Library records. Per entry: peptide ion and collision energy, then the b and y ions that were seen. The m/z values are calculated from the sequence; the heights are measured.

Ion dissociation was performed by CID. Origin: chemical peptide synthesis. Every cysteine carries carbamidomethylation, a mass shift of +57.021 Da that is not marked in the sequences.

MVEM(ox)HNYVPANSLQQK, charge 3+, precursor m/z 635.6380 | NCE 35
231.116 1 b2
258.661 1 y4²⁺
275.171 1 y2
302.177 1 y5²⁺
359.198 1 y6²⁺
360.159 1 b3
379.652 1 b6²⁺
394.717 1 y7²⁺
403.230 1 y3
443.243 84 y8²⁺
461.183 18 b7²⁺
492.777 4 y9²⁺
507.194 1 b4
510.717 83 b8²⁺
516.314 2 y4
559.244 3 b9²⁺
574.309 1 y10²⁺
594.762 6 b10²⁺
603.346 4 y5
644.253 1 b5
651.784 1 b11²⁺
695.300 2 b12²⁺
699.860 1 y12²⁺
717.389 7 y6
751.842 1 b13²⁺
758.296 1 b6
773.378 1 y13²⁺
788.426 2 y7
815.871 2 b14²⁺
837.899 5 y14²⁺
879.901 2 b15²⁺
885.479 100 y8
887.433 4 y15²⁺
921.359 10 b7
984.547 1 y9
1020.428 38 b8
1188.518 1 b10
1302.561 1 b11

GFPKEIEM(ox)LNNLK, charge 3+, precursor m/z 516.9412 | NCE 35
147.113 1 y1
205.097 7 b2
244.645 1 y4²⁺
260.197 1 y2
280.147 1 b5²⁺
301.187 1 y5²⁺
302.150 1 b3
336.689 1 b6²⁺
374.705 2 y6²⁺
401.211 1 b7²⁺
430.245 1 b4
439.226 1 y7²⁺
474.728 2 b8²⁺
488.283 2 y4
495.768 1 y8²⁺
531.270 1 b9²⁺
559.287 1 b5
560.289 1 y9²⁺
588.292 1 b10²⁺
601.367 2 y5
624.337 1 y10²⁺
645.313 1 b11²⁺
672.863 100 y11²⁺
701.855 1 b12²⁺
748.402 1 y6
801.414 1 b7
877.445 1 y7
948.450 1 b8
1061.534 1 b9
1119.571 1 y9

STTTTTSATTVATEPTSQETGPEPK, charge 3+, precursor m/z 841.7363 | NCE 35
244.166 9 y2
290.135 1 b3
373.208 2 y3
391.182 6 b4
470.261 14 y4
492.230 1 b5
527.282 29 y5
537.259 4 y10²⁺
585.786 100 y11²⁺
593.278 3 b6
628.330 21 y6
650.307 64 y12²⁺
680.310 2 b7
700.831 15 y13²⁺
736.349 19 y14²⁺
751.347 6 b8
757.373 15 y7
885.431 7 y8
886.931 3 y17²⁺
922.450 8 y18²⁺
953.442 1 b10
965.966 1 y19²⁺
972.463 18 y9
1016.490 14 y20²⁺
1052.511 7 b11
1073.511 9 y10
1123.548 14 b12
1168.061 1 y23²⁺
1170.564 96 y11
1224.595 8 b13
1299.606 13 y12
1353.638 20 b14
1400.654 4 y13
1471.691 1 y14

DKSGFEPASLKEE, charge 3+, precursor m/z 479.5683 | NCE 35
148.060 1 y1
166.084 1 b3²⁺
203.103 1 y3²⁺
244.129 2 b2
259.645 1 y4²⁺
268.129 1 b5²⁺
277.103 1 y2
303.161 6 y5²⁺
331.161 1 b3
338.679 1 y6²⁺
381.177 12 b7²⁺
387.206 100 y7²⁺
405.198 6 y3
416.695 25 b8²⁺
451.727 5 y8²⁺
460.211 8 b9²⁺
516.753 4 b10²⁺
518.282 10 y4
525.261 1 y9²⁺
535.251 6 b5
553.772 1 y10²⁺
580.801 2 b11²⁺
597.288 3 y11²⁺
605.314 27 y5
645.322 5 b12²⁺
661.335 1 y12²⁺
664.294 47 b6
676.351 4 y6
761.346 1 b7
773.404 10 y7
832.384 3 b8
902.447 1 y8
919.416 1 b9
1032.500 1 b10
1160.595 1 b11

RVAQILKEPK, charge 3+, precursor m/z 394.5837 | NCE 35
122.586 1 y2²⁺
128.592 1 b2²⁺
147.113 3 y1
164.111 1 b3²⁺
187.108 1 y3²⁺
228.140 2 b4²⁺
244.166 42 y2
251.155 1 y4²⁺
256.177 1 b2
284.682 1 b5²⁺
307.697 3 y5²⁺
327.214 4 b3
373.208 2 y3
405.271 2 b7²⁺
428.269 1 y7²⁺
455.272 21 b4
463.787 1 y8²⁺
469.793 100 b8²⁺
501.303 10 y4
513.321 1 y9²⁺
518.319 5 b9²⁺
568.357 15 b5
614.387 9 y5
681.441 16 b6
727.471 2 y6
809.536 3 b7
855.530 1 y7
926.567 1 y8
938.578 1 b8
1025.635 1 y9
1035.631 1 b9

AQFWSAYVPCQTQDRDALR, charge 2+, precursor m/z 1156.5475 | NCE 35
347.171 3 b3
359.240 41 y3
474.267 60 y4
533.251 8 b4
620.283 5 b5
630.368 82 y5
680.325 23 y11²⁺
691.320 11 b6
745.395 4 y6
811.391 15 y13²⁺
846.910 13 y14²⁺
854.383 21 b7
873.454 5 y7
890.426 13 y15²⁺
953.452 30 b8
974.501 11 y8
983.465 24 y16²⁺
1012.950 1 b17²⁺
1050.504 22 b9
1057.000 40 y17²⁺
1069.492 9 b18²⁺
1102.560 22 y9
1210.535 3 b10
1262.591 1 y10
1338.594 3 b11
1359.643 26 y11
1439.641 1 b12
1458.712 4 y12
1567.700 1 b13
1621.775 7 y13
1682.727 13 b14
1692.812 2 y14
1779.844 3 y15
1838.828 12 b15
1953.855 100 b16
1965.924 1 y16

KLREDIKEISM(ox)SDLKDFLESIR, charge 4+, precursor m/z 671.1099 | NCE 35
214.790 1 b5³⁺
242.186 5 b2
252.485 1 b6³⁺
264.169 1 b4²⁺
288.203 6 y2
295.184 1 b7³⁺
309.184 2 y5²⁺
336.522 2 y8³⁺
338.198 2 b8³⁺
374.217 2 y9³⁺
375.235 12 y3
375.892 4 b9³⁺
378.224 3 b6²⁺
398.287 4 b3
412.559 5 y10³⁺
440.232 5 y7²⁺
441.570 5 y11³⁺
442.272 19 b7²⁺
490.582 7 y12³⁺
504.278 29 y4
504.280 29 y8²⁺
506.793 10 b8²⁺
519.592 5 y13³⁺
521.268 6 b13³⁺
527.330 7 b4
557.287 12 y14³⁺
560.822 72 y9²⁺
563.335 9 b9²⁺
600.301 13 y15³⁺
606.851 19 b10²⁺
617.362 26 y5
618.335 21 y10²⁺
640.003 36 b16³⁺
642.357 100 b5
661.851 18 y11²⁺
680.369 1 b11²⁺
680.694 50 y17³⁺
723.885 11 b12²⁺
735.369 7 y12²⁺
755.441 15 b6
762.051 11 y19³⁺
764.430 26 y6
769.735 24 b19³⁺
778.885 34 y13²⁺
781.398 74 b13²⁺
798.746 8 b20³⁺
814.084 21 y20³⁺
835.427 23 y14²⁺
836.440 23 b21³⁺
837.940 25 b14²⁺
851.779 28 y21³⁺
879.457 40 y7
883.536 13 b7
899.948 67 y15²⁺
901.988 17 b15²⁺
959.501 3 b16²⁺
963.996 7 y16²⁺
1007.552 4 y8
1012.579 3 b8
1020.538 2 y17²⁺
1120.636 2 y9
1125.663 2 b9
1142.573 1 y19²⁺
1197.615 1 b20²⁺
1212.695 1 b10
1220.623 1 y20²⁺
1322.695 1 y11
1359.730 1 b11
1446.762 1 b12